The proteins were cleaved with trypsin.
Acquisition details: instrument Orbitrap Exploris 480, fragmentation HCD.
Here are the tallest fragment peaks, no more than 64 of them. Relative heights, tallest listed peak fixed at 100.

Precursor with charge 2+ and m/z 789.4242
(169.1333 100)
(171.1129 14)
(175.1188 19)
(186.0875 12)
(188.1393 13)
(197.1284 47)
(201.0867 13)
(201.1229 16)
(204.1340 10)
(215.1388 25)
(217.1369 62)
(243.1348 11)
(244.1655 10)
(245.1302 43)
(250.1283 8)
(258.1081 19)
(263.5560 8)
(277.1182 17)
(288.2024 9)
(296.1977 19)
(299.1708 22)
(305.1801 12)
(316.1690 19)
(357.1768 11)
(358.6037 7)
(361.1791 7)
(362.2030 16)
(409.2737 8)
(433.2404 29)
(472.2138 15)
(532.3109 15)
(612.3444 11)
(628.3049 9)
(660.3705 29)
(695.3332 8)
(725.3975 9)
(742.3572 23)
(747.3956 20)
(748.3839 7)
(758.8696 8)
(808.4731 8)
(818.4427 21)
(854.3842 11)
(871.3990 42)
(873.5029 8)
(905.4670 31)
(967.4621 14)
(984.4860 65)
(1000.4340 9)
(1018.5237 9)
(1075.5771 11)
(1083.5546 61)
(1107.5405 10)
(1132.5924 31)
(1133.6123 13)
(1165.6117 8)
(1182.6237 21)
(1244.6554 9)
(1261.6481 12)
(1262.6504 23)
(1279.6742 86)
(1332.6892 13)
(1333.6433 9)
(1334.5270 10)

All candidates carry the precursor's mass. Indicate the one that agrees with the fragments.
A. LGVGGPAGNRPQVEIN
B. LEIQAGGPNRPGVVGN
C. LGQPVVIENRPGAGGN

Option C: LGQPVVIENRPGAGGN.

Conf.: 0.99
Fragment assignments: 1279.6742 y13, 984.4860 y10, 1083.5546 y11, 871.3990 y9, 742.3572 y8, 1262.6504 y13-NH3, 299.1708 b3, 1182.6237 y12, 296.1977 int PVV, 472.2138 y6, 967.4621 y10-NH3, 171.1129 b2, 186.0875 int GAG, 357.1768 int IEN